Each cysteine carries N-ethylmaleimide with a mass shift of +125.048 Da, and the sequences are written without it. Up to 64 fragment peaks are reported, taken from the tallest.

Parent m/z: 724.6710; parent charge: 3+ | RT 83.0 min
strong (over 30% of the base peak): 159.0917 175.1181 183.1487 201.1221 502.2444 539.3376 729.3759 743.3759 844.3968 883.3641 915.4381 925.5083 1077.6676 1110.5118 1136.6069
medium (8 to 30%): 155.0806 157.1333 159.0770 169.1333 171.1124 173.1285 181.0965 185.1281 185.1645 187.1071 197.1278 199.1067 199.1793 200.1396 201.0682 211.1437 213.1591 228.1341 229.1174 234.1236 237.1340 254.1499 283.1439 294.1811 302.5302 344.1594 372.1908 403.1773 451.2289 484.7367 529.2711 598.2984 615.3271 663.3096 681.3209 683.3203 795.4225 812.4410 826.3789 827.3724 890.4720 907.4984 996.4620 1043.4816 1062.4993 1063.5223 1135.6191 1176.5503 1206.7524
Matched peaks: y1 = 175.1181, a2 = 187.1071, y2 = 403.1773, b4 = 451.2289, y3 = 502.2444, b5 = 598.2984, y4 = 615.3271, y5 = 729.3759, y6-H2O = 826.3789, y6-NH3 = 827.3724, y6 = 844.3968, b7 = 883.3641, y7 = 915.4381, b8 = 996.4620, y8 = 1062.4993, b9 = 1110.5118, y9 = 1176.5503
Assignment: VDVHFCGINFADNLVCR [99%]
Theoretical neutral mass: 2170.9928 Da
Share of listed intensity explained: 38%
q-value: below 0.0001
Order not shown by the fragments: V1-H4, C6-G7

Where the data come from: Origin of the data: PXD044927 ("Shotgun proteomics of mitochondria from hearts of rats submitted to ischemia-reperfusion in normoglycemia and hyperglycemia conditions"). The origin of the sample is Rattus norvegicus. Experimental condition: material: cardiac mitochondria; treatment: ex vivo ischemia-reperfusion; medium: hyperglycemic Krebs-Henseleit buffer. The digestion used trypsin. The peptides were measured on Q Exactive HF.